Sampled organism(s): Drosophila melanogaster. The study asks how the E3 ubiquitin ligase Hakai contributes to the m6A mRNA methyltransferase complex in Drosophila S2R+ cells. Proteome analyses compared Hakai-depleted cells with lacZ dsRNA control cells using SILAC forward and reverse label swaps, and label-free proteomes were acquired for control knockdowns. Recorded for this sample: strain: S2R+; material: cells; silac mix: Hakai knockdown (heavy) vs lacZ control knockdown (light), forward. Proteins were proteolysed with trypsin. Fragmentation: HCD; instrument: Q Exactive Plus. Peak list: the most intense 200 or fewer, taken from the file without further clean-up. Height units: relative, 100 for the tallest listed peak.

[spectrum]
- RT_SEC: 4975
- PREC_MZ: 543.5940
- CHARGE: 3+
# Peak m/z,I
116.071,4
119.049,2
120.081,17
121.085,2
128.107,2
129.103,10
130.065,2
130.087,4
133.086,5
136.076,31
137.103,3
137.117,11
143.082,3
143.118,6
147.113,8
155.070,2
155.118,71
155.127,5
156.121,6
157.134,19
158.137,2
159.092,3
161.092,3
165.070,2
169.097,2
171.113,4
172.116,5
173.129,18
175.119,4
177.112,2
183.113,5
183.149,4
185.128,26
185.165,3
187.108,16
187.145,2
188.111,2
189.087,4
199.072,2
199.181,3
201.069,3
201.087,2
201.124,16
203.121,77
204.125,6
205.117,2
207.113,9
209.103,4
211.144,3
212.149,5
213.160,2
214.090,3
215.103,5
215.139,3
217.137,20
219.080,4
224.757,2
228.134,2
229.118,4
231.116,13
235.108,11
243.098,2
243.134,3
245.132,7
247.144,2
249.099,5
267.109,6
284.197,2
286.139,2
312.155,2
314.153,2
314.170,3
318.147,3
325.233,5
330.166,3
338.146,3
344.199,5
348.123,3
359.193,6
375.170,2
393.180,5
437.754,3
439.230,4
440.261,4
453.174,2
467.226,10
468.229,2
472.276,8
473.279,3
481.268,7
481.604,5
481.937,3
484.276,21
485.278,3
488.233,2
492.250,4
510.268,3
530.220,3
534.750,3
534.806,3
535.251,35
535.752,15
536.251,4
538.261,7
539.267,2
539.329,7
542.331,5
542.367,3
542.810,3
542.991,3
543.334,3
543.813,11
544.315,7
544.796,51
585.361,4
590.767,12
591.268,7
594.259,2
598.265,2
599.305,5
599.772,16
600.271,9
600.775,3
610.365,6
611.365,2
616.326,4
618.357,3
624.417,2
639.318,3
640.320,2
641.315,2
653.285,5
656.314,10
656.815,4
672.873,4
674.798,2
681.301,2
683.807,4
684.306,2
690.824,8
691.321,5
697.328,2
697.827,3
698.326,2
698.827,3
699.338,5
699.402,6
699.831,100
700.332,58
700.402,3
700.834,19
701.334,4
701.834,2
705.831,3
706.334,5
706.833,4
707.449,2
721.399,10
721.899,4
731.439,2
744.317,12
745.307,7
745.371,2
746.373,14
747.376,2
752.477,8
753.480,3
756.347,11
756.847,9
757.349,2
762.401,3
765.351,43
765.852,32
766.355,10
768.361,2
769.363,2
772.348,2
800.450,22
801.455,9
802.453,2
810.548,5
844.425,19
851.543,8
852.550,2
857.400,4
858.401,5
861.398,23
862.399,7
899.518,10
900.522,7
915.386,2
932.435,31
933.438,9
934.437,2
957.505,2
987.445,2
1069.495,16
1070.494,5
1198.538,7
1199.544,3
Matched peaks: [(185.128, "y1 +R[+10.0083]"), (314.170, "y2 +E"), (484.276, "y4 +GI"), (599.305, "y5 +D"), (746.373, "y6 +F"), (861.398, "y7 +D"), (932.435, "y8 +A"), (1069.495, "y9 +H"), (535.251, "y9^2"), (1198.538, "y10 +E"), (599.772, "y10^2"), (656.314, "y11^2 +I"), (699.831, "y12^2 +S"), (765.351, "y13^2 +M"), (231.116, "b2 +VM"), (318.147, "b3 +S"), (697.328, "b6 +IEH"), (590.767, "y10-H2O^2"), (690.824, "y12-H2O^2"), (756.347, "y13-H2O^2"), (203.121, "a2"), (143.118, "int(GI-CO)"), (171.113, "int(GI)"), (173.129, "int(SI-CO)"), (183.113, "int(SI-H2O)"), (201.069, "int(MS-H2O)"), (201.124, "int(SI)"), (209.103, "int(HA)"), (215.139, "int(IE-CO)"), (219.080, "int(MS)"), (243.134, "int(IE)"), (249.099, "int(EH-H2O)"), (267.109, "int(EH)"), (286.139, "int(DGI)"), (312.155, "int(SIE-H2O)"), (330.166, "int(SIE)"), (338.146, "int(EHA)"), (453.174, "int(EHAD)"), (467.226, "int(SIEH)"), (120.081, "imm F"), (121.085, "imm F M+1"), (204.125, "a2 M+1"), (468.229, "int(SIEH) M+1"), (485.278, "y4 M+1"), (535.752, "y9^2 M+1"), (536.251, "y9^2 M+2"), (591.268, "y10-H2O^2 M+1"), (600.271, "y10^2 M+1"), (600.775, "y10^2 M+2"), (656.815, "y11^2 M+1"), (691.321, "y12-H2O^2 M+1"), (700.332, "y12^2 M+1"), (700.834, "y12^2 M+2"), (701.334, "y12^2 M+3"), (747.376, "y6 M+1"), (756.847, "y13-H2O^2 M+1"), (757.349, "y13-H2O^2 M+2"), (765.852, "y13^2 M+1"), (766.355, "y13^2 M+2"), (862.399, "y7 M+1"), (933.438, "y8 M+1"), (934.437, "y8 M+2"), (1070.494, "y9 M+1"), (1199.544, "y10 M+1")]
Proposed sequence: VMSIEHADFDGIER[+10.0083], 0.99
Mods: a heavy SILAC label on R14
Elemental formula: C63[13C]6H107N15[15N]4O24S
Monoisotopic mass: 1627.7540 Da
Mass error: +3.8 ppm
Explained intensity: 52%
Backbone bonds with an ion: 12 of 13
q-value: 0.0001
Source protein: T-complex protein 1 subunit beta (CCT2, Q9W392)
Location: 309-322
Protein's organism: Drosophila melanogaster
Neutral mass: 1627.760 Da